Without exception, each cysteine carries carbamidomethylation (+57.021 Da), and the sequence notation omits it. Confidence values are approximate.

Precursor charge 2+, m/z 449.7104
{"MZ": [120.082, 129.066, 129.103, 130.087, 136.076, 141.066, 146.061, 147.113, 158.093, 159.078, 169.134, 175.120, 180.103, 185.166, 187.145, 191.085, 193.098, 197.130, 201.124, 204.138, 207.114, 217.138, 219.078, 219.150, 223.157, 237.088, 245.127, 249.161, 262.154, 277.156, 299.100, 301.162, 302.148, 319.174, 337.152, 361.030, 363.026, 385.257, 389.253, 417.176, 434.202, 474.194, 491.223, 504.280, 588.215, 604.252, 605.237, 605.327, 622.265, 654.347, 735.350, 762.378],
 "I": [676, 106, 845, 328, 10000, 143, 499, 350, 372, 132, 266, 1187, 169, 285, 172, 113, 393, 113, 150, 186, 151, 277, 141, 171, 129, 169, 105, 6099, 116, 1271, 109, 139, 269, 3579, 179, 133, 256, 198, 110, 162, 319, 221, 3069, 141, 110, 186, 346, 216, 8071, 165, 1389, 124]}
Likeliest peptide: YLMGN(+0.98)GSR (confident)
PTMs: deamidation on N5
Elemental formula: C37H59N11O13S
Precursor error: +5.3 ppm
Bond coverage: 7 of 7
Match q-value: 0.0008
Neutral mass: 897.406 Da
Residues whose order the peaks leave open: none
Ion assignments: 136.08 [imm Y]; 158.09 [y1-NH3]; 175.12 [y1]; 245.13 [y2-NH3]; 249.16 [a2]; 262.15 [y2]; 277.16 [b2]; 301.16 [y3-H2O]; 302.15 [y3-NH3]; 319.17 [y3]; 417.18 [y4-NH3]; 434.20 [y4]; 474.19 [y5-NH3]; 491.22 [y5]; 604.25 [y6-H2O]; 605.24 [y6-NH3]; 622.27 [y6]; 735.35 [y7]

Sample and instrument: Sample: Arabidopsis thaliana. The sample: strain: Col-0; genotype: wild type; material: seedlings (cotyledons); treatment: lincomycin; time: 6 days after sowing; extract: soluble protein fraction. Protease for the digest: trypsin. The peptides were measured on Q Exactive.